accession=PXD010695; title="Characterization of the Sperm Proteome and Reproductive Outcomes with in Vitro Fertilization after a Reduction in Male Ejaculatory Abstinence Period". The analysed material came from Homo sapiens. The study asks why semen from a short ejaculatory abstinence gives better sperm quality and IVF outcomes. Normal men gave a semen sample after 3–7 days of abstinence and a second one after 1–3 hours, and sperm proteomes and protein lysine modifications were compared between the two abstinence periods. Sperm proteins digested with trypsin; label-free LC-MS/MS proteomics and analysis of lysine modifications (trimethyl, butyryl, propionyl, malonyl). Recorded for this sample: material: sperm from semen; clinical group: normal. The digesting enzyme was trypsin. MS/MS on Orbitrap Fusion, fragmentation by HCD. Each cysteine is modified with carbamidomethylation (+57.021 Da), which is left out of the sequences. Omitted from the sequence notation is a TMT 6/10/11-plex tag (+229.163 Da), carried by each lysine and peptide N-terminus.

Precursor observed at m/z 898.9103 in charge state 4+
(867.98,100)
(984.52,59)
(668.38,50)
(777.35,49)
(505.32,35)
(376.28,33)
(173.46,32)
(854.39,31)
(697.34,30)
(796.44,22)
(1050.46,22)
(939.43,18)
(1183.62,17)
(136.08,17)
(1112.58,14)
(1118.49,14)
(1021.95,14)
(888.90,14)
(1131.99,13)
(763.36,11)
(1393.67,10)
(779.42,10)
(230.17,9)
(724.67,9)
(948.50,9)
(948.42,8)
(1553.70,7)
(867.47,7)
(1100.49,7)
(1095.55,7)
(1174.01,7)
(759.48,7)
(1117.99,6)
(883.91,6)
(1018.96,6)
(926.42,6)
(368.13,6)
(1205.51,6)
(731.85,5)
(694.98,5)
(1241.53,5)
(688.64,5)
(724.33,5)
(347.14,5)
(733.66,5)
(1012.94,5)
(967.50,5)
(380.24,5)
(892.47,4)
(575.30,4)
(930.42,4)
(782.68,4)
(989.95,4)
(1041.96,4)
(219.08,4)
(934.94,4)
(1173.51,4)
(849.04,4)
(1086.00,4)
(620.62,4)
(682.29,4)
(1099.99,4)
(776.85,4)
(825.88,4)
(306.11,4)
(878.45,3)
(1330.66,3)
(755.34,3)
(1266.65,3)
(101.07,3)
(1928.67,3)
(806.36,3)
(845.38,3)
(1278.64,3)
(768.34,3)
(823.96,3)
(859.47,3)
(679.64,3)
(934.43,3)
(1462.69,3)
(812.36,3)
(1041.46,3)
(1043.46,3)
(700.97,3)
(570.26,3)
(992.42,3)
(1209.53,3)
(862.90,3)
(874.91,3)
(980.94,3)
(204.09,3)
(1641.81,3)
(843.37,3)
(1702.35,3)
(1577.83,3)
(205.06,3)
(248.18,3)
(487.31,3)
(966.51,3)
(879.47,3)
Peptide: GKDTCEEDCPGSTM(ox)GYM(ox)AQSTQYEK
How sure: almost certain, 99%
Modified residues: oxidation on M14 and oxidation on M17
Calculated mass: 3591.6082 Da
Precursor mass error: +1.1 ppm
Cleavages seen: 18 of 24
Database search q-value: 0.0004
Source protein: A-kinase anchor protein 4 (AKAP4, Q5JQC9)
Location: 562-586
Precursor neutral mass: 3591.612 Da
Order taken from the database: G1-D3, T4-E6, S12-T13, S20-T21
Annotation: 101.07 is Q immonium, 136.08 is Y immonium, 205.06 is M(ox)G internal, 219.08 is M(ox)A internal, 230.17 is whole tag, 306.11 is TM(ox)G internal, 347.14 is M(ox)AQ internal, 368.13 is M(ox)GY internal, 376.28 is y1, 380.24 is b3(2+), 487.31 is y2-H2O, 505.32 is y2, 575.30 is b6(2+), 668.38 is y3, 697.34 is b8(2+), 759.48 is b3, 768.34 is b9-H2O(2+), 777.35 is b9(2+), 779.42 is y4-NH3, 796.44 is y4, 825.88 is b10(2+), 845.38 is b11-H2O(2+), 854.39 is b11(2+), 879.47 is y5-H2O, 888.90 is b12-H2O(2+), 934.43 is y14-H2O(2+), 939.43 is b13-H2O(2+), 948.42 is b13(2+), 966.51 is y6-H2O, 967.50 is y6-NH3, 984.52 is y6, 1012.94 is b14-H2O(2+), 1021.95 is b14(2+), 1041.46 is b15-H2O(2+), 1041.96 is b15-H2O(2+)+i, 1050.46 is b15(2+), 1095.55 is y7-NH3, 1100.49 is y17(2+), 1112.58 is y7, 1131.99 is b16(2+), 1183.62 is y8, 1205.51 is b17(2+), 1266.65 is y9-CH4SO, 1278.64 is b7, 1330.66 is y9, 1393.67 is b8, 1553.70 is b9